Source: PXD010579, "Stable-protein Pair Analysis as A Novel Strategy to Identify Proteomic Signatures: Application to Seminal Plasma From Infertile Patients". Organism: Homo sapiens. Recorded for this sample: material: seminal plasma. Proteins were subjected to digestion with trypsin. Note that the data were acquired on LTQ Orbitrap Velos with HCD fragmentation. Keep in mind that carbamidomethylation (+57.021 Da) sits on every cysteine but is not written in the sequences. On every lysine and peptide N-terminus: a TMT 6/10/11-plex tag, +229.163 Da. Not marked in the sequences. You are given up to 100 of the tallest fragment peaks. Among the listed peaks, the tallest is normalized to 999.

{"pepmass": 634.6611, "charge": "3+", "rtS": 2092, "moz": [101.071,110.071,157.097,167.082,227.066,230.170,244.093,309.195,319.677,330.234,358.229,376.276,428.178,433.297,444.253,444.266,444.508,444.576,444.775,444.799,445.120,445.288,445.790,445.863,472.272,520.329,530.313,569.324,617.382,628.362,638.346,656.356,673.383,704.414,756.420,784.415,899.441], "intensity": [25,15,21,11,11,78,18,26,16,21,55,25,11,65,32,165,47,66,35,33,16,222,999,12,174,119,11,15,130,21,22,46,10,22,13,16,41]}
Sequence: QNPSQDQGNSPSGK
Posterior probability: 99%
Chemical formula: C72[13C]8H130N22[15N]2O29
Calculated monoisotopic mass: 1900.9645 Da
Error: -1.6 ppm
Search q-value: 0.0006
Neutral mass: 1900.961 Da
Order not fixed by the main ion series: Q7-N9
Ion assignments:
472.272	b2
617.382	y4
520.329	y3
230.170	whole tag
433.297	y2
358.229	b1
656.356	b4
899.441	b6
309.195	y4++
376.276	y1
101.071	immonium Q
638.346	b4-H2O
704.414	y5
628.362	a4
330.234	a1
784.415	b5
569.324	b3
756.420	a5
428.178	internal-PSQD